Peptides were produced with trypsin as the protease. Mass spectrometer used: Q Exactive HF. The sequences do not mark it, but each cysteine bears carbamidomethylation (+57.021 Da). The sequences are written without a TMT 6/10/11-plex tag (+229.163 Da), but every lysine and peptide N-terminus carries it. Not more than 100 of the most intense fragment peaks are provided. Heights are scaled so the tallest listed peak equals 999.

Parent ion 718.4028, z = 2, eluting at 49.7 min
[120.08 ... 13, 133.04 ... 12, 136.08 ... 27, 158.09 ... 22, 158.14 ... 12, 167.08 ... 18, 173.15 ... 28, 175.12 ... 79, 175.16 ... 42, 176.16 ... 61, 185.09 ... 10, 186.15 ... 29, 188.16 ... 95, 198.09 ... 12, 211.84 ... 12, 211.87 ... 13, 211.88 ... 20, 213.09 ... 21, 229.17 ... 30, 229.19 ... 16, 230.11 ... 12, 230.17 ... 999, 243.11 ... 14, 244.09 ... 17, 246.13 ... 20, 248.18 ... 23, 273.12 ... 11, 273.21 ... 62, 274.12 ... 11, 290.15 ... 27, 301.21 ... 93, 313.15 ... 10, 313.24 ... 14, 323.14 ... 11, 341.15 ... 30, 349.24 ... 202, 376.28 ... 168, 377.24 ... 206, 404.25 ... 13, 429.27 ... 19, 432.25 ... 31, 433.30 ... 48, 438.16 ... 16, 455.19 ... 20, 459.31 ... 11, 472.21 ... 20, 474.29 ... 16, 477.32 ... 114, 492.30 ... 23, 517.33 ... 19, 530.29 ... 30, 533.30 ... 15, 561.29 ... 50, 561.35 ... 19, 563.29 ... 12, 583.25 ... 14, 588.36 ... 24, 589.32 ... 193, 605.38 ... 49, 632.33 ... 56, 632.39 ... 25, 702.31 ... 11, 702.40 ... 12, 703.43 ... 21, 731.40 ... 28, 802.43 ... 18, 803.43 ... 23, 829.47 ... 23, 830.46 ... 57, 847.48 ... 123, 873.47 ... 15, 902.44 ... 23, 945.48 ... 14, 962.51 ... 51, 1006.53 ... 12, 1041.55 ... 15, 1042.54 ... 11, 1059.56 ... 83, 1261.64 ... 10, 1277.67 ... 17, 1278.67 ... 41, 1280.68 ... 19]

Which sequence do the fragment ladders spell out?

Converting the precursor at m/z 718.4028 (2+) to neutral mass gives 1434.791 Da.

Take water plus a proton (19.018) as the start and read the y series from the C-terminus:
y1 376.28: +357.26 = K(+229.16)
y2 477.32: +101.04 = T
y3 605.38: +128.06 = Q
y5 847.48: +242.10 = perhaps N + Q (order unknown)
y6 962.51: +115.03 = maybe D
y7 1059.56: +97.05 = P
The gap from the last y ion to the whole peptide (MH+) is 376.24, which corresponds to F with the terminal +229.16

b series (read from the N-terminus; start 1.007, a proton):
b1 377.24: +376.23 = F with the terminal +229.16
b2 474.29: +97.05 = P
b3 589.32: +115.03 = maybe D

Together the steps give FP[gap 115.03][gap 242.10]QTK, with each open stretch written as its mass.

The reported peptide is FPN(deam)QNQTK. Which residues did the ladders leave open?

Gap 115.03 -> N(deam) (115.027)
Gap 242.10 -> QN (242.102)
Calculated mass 1434.787 Da; observed 1434.791 Da.

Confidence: 99%
Peak annotations: 230.17 cleaved tag; 377.24 b(1); 349.24 a(1); 589.32 b(3); 376.28 y(1); 847.48 y(5); 477.32 y(2); 1059.56 y(7); 830.46 y(5)-NH3; 962.51 y(6); 605.38 y(3); 530.29 y(7)++; 341.15 int. PN(deam)Q; 588.36 y(3)-NH3; 829.47 y(5)-H2O; 472.21 int. QNQT; 455.19 int. PN(deam)QN; 474.29 b(2); 1041.55 y(7)-H2O; 583.25 int. PN(deam)QNQ; 945.48 y(6)-NH3; 120.08 immonium F; 702.40 y(4)-NH3; 459.31 y(2)-H2O; 1042.54 y(7)-NH3